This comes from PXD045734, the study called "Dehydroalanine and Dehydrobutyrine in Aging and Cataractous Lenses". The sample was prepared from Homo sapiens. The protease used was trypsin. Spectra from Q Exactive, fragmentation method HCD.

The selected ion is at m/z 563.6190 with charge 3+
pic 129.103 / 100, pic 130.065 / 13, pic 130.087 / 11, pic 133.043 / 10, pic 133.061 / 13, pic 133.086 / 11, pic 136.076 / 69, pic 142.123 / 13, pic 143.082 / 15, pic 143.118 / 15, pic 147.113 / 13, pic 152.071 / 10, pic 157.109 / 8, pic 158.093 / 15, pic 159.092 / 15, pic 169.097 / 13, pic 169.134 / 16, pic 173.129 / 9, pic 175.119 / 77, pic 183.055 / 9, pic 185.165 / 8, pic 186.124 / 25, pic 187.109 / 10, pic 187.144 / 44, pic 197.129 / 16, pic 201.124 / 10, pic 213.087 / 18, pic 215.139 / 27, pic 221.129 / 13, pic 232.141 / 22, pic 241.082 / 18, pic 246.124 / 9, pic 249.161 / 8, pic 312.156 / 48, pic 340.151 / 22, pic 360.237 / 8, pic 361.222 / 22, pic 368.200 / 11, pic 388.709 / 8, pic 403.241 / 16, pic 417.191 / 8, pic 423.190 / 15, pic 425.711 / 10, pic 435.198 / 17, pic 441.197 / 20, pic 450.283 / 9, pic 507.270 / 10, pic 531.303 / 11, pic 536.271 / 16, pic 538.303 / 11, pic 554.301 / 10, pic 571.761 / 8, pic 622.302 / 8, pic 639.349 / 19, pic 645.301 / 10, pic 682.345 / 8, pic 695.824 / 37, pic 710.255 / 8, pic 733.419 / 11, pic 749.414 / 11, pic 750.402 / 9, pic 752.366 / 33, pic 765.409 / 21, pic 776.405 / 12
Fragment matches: 175.119: y1 | 232.141: y2 | 368.200: y6^2 | 425.711: y7^2 | 571.761: y9^2 | 645.301: y10^2 | 695.824: y11^2 | 752.366: y12^2 | 186.124: b2 | 157.109: y1-H2O | 158.093: y1-NH3 | 169.097: b2-NH3 | 136.076: immonium Y
Proposed sequence: GKITFYEDRAFQ[+0.9840]GR
Reliability: 90%
Other contenders: none
Bonds covered: 8 of 13 | Order not fixed by the main ion series: G1-K2, Y6-E7, R9-Q12